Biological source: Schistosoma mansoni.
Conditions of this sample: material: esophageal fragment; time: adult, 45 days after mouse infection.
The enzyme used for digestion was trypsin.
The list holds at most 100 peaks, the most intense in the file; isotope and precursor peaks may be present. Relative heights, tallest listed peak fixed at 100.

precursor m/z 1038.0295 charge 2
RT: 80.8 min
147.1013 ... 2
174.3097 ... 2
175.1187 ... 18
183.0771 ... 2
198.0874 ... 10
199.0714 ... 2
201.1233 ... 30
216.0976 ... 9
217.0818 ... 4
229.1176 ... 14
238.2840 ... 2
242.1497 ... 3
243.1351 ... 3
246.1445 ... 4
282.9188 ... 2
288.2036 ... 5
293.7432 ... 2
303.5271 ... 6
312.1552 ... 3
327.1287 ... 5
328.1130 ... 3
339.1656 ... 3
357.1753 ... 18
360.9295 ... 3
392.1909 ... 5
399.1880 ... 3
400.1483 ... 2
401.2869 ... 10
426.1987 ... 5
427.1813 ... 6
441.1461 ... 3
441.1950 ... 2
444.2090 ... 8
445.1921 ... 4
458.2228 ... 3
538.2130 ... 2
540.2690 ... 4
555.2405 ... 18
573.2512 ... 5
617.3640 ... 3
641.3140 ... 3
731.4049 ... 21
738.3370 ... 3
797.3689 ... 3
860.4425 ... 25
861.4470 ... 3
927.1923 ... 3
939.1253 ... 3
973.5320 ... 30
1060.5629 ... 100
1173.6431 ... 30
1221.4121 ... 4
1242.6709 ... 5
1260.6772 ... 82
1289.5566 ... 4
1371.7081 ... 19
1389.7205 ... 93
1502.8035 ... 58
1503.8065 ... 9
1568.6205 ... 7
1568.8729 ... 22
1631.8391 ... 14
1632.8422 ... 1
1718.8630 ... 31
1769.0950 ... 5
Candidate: DLQSEIESLSLENSELIR - confident, 99%
Modified residues: none
Formula: C87H147N23O35
Calculated monoisotopic mass: 2074.0430 Da
Error: +0.7 ppm
Share of listed intensity explained: 86%
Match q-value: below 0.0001
Observed mass: 2074.044 Da
Ion assignments: 175.1187 is y1 | 288.2036 is y2 | 401.2869 is y3 | 617.3640 is y5 | 731.4049 is y6 | 860.4425 is y7 | 973.5320 is y8 | 1060.5629 is y9 | 1173.6431 is y10 | 1260.6772 is y11 | 1389.7205 is y12 | 1502.8035 is y13 | 1631.8391 is y14 | 1718.8630 is y15 | 229.1176 is b2 | 357.1753 is b3 | 444.2090 is b4 | 573.2512 is b5 | 1242.6709 is y11-H2O | 1371.7081 is y12-H2O | 339.1656 is b3-H2O | 426.1987 is b4-H2O | 427.1813 is b4-NH3 | 555.2405 is b5-H2O | 797.3689 is b7-H2O | 201.1233 is a2 | 198.0874 is int. QS-H2O | 199.0714 is int. SE-H2O | 216.0976 is int. QS | 217.0818 is int. SE | 242.1497 is int. LQ | 243.1351 is int. EI | 458.2228 is int. LQSE | 861.4470 is y7 13C | 1503.8065 is y13 13C | 1632.8422 is y14 13C